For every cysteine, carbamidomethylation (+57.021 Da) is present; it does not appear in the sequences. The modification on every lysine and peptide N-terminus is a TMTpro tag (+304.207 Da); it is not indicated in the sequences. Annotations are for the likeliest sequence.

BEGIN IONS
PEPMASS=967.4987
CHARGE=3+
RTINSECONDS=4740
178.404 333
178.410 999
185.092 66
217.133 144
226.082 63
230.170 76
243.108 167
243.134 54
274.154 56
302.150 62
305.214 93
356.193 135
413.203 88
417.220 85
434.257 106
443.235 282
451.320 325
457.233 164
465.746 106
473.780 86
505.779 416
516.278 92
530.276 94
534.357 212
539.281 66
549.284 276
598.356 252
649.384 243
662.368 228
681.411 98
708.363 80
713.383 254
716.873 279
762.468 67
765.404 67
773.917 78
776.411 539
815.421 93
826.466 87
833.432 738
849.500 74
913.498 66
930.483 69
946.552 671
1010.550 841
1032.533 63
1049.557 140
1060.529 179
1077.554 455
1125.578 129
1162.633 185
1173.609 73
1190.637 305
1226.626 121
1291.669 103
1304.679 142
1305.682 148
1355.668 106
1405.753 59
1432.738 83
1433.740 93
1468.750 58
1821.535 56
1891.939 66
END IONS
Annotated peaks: y1 = 451.320, y2 = 598.356, y3 = 713.383, y4 = 826.466, y5 = 913.498, y6 = 1010.550, y6²⁺ = 505.779, y7 = 1125.578, y8 = 1226.626, y9 = 1355.668, y10 = 1468.750, b1 = 434.257, b2 = 549.284, b3 = 662.368, b4 = 776.411, b5 = 833.432, b6 = 930.483, b7 = 1077.554, b8 = 1190.637, b9 = 1304.679, b10 = 1432.738, y2-CH4SO = 534.357, y3-CH4SO = 649.384, y4-CH4SO = 762.468, y5-CH4SO = 849.500, y6-CH4SO = 946.552, y6-CH4SO²⁺ = 473.780, y8-CH4SO = 1162.633, y9-CH4SO = 1291.669, b5-H2O = 815.421, b7-NH3 = 1060.529, b8-NH3 = 1173.609, a7 = 1049.557, PS internal = 185.092, NQ internal = 243.108, LE internal = 243.134, GPF internal = 302.150, LNQ internal = 356.193, DPSL internal = 413.203, intact tag = 305.214, b9 13C = 1305.682, b10 13C = 1433.740
Sequences that fit:
1. EDLNGPFLNQLETDPSLDM(ox)K | firm
Elemental formula: C114[13C]14H204N26[15N]4O43S
Calculated monoisotopic mass: 2899.4770 Da
Error: -1.0 ppm
Bond coverage: 19 of 19
Taxon: Homo sapiens
Order not fixed by the main ion series: none

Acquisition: The sample was prepared from Homo sapiens. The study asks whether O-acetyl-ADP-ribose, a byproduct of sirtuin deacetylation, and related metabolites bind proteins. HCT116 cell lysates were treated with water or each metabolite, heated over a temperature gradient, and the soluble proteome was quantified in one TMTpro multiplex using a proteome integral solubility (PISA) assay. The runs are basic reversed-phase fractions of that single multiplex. Sample details: strain: HCT116; material: cell lysate; extract: soluble fraction after 48-58 °C heat gradient; multiplexed treatments: water control, O-acetyl-ADP-ribose, ADP-ribose, nicotinamide, NAD, AMP (1 mM each). The proteins had been digested by trypsin. Acquisition details: instrument Orbitrap Fusion Lumos, fragmentation HCD.